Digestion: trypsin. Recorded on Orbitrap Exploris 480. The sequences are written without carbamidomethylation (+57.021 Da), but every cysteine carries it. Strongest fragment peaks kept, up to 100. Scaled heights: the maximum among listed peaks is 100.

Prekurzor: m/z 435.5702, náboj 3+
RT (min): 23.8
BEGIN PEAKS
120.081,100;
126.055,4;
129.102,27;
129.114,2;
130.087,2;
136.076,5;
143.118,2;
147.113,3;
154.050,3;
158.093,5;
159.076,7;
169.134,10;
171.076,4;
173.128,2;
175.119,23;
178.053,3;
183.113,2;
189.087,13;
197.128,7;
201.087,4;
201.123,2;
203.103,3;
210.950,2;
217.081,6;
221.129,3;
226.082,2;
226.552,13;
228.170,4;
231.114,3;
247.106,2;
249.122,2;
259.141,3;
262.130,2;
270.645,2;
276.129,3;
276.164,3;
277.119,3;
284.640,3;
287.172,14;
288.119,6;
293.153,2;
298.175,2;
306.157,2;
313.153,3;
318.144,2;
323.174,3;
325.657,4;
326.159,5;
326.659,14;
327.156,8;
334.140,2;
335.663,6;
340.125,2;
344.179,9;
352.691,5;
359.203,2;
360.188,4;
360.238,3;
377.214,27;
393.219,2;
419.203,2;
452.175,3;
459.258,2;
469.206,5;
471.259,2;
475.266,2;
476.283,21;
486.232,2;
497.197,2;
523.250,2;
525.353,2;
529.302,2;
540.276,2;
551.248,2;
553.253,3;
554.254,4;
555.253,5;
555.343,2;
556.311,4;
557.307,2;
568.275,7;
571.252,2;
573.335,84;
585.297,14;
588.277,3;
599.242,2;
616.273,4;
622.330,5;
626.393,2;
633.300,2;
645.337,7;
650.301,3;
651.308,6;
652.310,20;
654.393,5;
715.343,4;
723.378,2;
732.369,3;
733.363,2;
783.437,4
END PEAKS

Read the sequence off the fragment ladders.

Neutral mass 1303.689 Da (precursor m/z 435.5702, 3+).

The y series is read from the C-terminus and starts from water plus a proton (19.018):
y1 175.119: +156.101 = R
y2 276.164: +101.045 = T
y3 377.214: +101.050 = T
y4 476.283: +99.069 = V
y5 573.335: +97.052 = P
From the end of the y ladder to the whole peptide (MH+): 731.36 = a stretch of undetermined residues

The b ions, taken from the N-terminus, build up from a proton (1.007):
b2 228.170: +227.163 = a mass that would fit K + V
b4 471.259: +243.089 = a mass that would fit D + Q, or E + N, or G + W
b5 585.297: +114.038 = N
b6 732.369: +147.072 = F

Together the steps give [gap 227.163][gap 243.089]NFPVTTR, with each open stretch written as its mass.

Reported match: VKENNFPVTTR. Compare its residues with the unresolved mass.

227.163 Da is VK, whose residues add up to 227.163.
243.089 Da is EN, whose residues add up to 243.086.
Total: 1303.688 Da calculated, 1303.689 Da from the precursor.

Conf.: 99%
Marked peaks:
120.081 → immonium F
129.114 → immonium R
158.093 → y1-NH3
169.134 → internal-PV-CO
173.128 → internal-VT-CO
175.119 → y1
183.113 → internal-VT-H2O
197.128 → internal-PV
201.123 → internal-VT
203.103 → internal-TT
228.170 → b2
259.141 → y2-NH3
276.164 → y2
284.640 → b5-NH3^2
287.172 → y5^2
293.153 → b5^2
298.175 → internal-PVT
359.203 → y3-H2O
360.188 → y3-NH3
377.214 → y3
459.258 → y4-NH3
471.259 → b4
476.283 → y4
486.232 → internal-KENN
556.311 → y5-NH3
557.307 → a5
568.275 → b5-NH3
573.335 → y5
585.297 → b5
715.343 → b6-NH3
732.369 → b6